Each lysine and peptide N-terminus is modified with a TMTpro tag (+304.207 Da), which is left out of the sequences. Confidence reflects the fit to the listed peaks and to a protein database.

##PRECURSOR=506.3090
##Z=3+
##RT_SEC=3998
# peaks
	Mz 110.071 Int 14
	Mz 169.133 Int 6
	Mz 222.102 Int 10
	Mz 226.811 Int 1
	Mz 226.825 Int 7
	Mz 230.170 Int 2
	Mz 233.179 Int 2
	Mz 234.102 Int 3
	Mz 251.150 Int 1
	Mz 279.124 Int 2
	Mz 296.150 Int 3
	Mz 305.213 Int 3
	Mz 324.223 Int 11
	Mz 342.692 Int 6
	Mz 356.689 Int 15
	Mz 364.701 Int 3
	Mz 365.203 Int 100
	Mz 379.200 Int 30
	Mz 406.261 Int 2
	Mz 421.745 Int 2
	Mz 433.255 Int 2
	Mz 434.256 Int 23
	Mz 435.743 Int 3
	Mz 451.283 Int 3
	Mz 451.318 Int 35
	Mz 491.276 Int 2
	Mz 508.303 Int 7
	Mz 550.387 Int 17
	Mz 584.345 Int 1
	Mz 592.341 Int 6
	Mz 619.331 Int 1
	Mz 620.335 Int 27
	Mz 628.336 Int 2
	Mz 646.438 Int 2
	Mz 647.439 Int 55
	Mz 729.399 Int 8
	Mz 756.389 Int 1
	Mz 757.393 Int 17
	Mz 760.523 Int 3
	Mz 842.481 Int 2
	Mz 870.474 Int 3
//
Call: EWHLPVK
Reliability: 99%
Runners-up: none
Modified residues: only the fixed ones
Source protein: Translation initiation factor IF-2 (infB, Q6MMS6)
Location: 26-32
Taxon: Bdellovibrio bacteriovorus
Measured neutral mass: 1515.905 Da
Peak assignments: y3 = 647.439, y1 = 451.318, b3 2+ = 379.200, b2 = 620.335, b1 = 434.256, b3 = 757.393, y2 = 550.387, H immonium = 110.071, y3 2+ = 324.223, a3 = 729.399, a2 = 592.341, y4 = 760.523, tag ion = 305.213, b4 = 870.474, b4 2+ = 435.743, a1 = 406.261, a4 = 842.481, int. HL = 251.150

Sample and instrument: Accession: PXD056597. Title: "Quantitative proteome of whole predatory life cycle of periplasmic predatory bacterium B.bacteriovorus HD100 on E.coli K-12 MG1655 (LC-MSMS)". The material is from Bdellovibrio bacteriovorus HD100. The study measures the proteome of the predatory bacterium Bdellovibrio bacteriovorus HD100 across its whole predatory life cycle on Escherichia coli K-12 MG1655 prey, sampling from 15 min to 7 h after mixing, plus attack-phase predator and prey-only controls. Each biological replicate (five in total) was TMTpro 18-plex labelled with a pooled reference, then fractionated at high pH before LC-MS/MS. Recorded for this sample: strain: HD100 and K-12 MG1655; material: cell pellet; genotype: wild type; medium: Ca/HEPES buffer. Proteolysis was carried out with trypsin. For these measurements the instrument was Orbitrap Fusion Lumos.